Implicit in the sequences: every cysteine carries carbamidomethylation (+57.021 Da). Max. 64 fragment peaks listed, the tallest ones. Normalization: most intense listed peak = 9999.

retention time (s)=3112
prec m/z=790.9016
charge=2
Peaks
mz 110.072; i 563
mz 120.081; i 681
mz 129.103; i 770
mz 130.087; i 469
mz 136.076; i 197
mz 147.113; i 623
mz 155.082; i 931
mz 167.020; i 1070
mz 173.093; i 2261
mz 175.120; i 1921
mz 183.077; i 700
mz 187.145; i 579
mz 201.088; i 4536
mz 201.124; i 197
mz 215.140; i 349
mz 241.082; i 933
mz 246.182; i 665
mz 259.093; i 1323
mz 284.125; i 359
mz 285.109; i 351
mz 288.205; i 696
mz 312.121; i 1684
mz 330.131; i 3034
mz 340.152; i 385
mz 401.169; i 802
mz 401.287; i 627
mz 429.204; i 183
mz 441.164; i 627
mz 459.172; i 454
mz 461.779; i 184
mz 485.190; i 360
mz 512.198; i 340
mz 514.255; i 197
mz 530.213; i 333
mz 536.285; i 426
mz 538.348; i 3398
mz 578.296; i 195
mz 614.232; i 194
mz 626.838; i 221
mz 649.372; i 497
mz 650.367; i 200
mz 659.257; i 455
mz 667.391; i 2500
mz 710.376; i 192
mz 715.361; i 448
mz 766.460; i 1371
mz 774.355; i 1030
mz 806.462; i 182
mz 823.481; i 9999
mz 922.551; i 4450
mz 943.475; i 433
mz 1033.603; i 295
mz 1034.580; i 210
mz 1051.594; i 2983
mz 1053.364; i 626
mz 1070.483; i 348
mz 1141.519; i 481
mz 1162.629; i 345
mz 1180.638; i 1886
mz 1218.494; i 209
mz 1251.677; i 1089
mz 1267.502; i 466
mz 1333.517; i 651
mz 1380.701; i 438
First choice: AEEAEEVGVEHLLR
Reliability: 99%
Other contenders: n/a
PTMs: none
Monoisotopic mass: 1579.7842 Da
Precursor error: +2.8 ppm
Intensity explained: 75%
Protein match: 26S proteasome non-ATPase regulatory subunit 7 (PSMD7, P51665)
Protein positions: 164-177
Peak identities: imm(H) = 110.072, a2 = 173.093, y1 = 175.120, b2-H2O = 183.077, b2 = 201.088, internal-EE-H2O = 241.082, internal-EE = 259.093, y2 = 288.205, b3-H2O = 312.121, b3 = 330.131, b4 = 401.169, y3 = 401.287, internal-EEAE = 459.172, y8^2+ = 461.779, b5-H2O = 512.198, b5 = 530.213, y4 = 538.348, y5-NH3 = 650.367, b6 = 659.257, y5 = 667.391, y6 = 766.460, y7-NH3 = 806.462, y7 = 823.481, y8 = 922.551, y9 = 1051.594, y10-H2O = 1162.629, y10 = 1180.638, y11 = 1251.677

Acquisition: Organism: Homo sapiens. The fragmentation method was HCD.